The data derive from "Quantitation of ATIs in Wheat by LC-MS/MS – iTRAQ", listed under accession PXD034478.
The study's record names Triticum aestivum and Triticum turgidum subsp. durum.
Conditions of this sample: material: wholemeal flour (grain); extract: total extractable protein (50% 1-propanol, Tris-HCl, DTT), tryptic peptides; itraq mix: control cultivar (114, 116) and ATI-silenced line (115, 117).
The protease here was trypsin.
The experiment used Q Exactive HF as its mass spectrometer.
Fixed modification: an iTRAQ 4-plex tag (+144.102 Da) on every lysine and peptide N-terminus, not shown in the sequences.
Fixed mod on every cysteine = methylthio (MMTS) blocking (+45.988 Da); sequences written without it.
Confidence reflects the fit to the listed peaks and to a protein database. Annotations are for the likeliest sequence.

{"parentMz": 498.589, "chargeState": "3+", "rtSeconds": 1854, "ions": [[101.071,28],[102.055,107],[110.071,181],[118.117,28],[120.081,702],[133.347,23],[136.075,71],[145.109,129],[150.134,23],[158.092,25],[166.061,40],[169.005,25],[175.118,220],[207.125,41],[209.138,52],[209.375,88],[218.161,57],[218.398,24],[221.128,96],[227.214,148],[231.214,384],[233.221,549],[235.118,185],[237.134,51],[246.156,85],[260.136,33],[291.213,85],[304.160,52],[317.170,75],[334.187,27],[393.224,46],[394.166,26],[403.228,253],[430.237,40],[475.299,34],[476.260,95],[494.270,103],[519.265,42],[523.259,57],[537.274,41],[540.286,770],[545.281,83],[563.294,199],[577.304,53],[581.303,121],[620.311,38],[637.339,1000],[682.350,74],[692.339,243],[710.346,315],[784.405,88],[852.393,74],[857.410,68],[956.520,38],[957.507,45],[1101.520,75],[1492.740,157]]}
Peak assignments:
175.118 y1
304.160 y2
403.228 y3
540.286 y4
637.339 y5
784.405 y6
1101.520 y9
246.156 b1
393.224 b2
494.270 b3
581.303 b4
710.346 b5
857.410 b6
158.092 y1-NH3
523.259 y4-NH3
620.311 y5-NH3
476.260 b3-H2O
563.294 b4-H2O
692.339 b5-H2O
218.161 a1
682.350 a5
207.125 int(PH-CO)
209.138 int(HV-CO)
235.118 int(PH)
237.134 int(HV)
334.187 int(PHV)
102.055 E immonium
110.071 H immonium
120.081 F immonium
145.109 cleaved tag
Possible identities: {"TFTSEFPHVER": "99%"}
Modified residues: only the fixed ones; Chemical formula: C65[13C]3H100N17[15N]O20; Backbone bonds with an ion: 10 of 10; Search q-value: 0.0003; Precursor neutral mass: 1492.745 Da